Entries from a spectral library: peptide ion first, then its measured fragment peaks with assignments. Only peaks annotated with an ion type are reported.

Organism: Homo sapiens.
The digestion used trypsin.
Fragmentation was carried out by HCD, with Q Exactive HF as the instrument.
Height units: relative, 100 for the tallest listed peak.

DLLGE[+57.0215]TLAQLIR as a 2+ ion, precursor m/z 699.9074
  moz = 101.071; rel = 23; ion = Imm-Q
  moz = 175.119; rel = 100; ion = y1
  moz = 201.124; rel = 73; ion = a2
  moz = 229.118; rel = 54; ion = b2
  moz = 288.204; rel = 17; ion = y2
  moz = 600.377; rel = 17; ion = y5
  moz = 814.506; rel = 39; ion = y7
  moz = 1000.592; rel = 17; ion = y8
  moz = 1057.609; rel = 59; ion = y9
Confidence in the match: fairly high